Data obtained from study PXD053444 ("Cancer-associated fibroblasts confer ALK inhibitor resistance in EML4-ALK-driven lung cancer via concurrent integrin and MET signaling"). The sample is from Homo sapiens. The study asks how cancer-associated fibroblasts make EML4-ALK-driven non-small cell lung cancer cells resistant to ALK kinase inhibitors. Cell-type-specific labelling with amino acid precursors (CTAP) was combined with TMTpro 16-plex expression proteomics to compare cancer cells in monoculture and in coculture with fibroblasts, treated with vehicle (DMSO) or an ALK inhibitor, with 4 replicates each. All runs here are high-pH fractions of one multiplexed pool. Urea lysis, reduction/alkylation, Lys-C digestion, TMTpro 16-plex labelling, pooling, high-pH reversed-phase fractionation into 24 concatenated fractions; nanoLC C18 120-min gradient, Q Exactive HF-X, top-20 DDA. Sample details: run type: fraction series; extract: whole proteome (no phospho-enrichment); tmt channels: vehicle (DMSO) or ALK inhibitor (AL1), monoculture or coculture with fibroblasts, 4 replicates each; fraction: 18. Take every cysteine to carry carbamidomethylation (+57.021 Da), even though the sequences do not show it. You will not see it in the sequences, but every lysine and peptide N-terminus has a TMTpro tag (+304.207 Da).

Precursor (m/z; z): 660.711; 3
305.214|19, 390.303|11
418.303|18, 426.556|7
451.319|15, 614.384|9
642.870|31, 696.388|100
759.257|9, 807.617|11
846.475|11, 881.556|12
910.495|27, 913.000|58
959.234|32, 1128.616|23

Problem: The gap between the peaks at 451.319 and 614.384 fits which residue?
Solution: The interval measures 163.065 and matches tyrosine (Y), residue mass 163.063.

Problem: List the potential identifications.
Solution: IYDREQTRYK - confident, 99%

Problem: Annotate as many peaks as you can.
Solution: y1 at 451.319; y2 at 614.384; y7++ at 642.870; b1 at 418.303; b3 at 696.388; a1 at 390.303; intact tag at 305.214

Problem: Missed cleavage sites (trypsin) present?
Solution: After R4 and R8; 2 in total.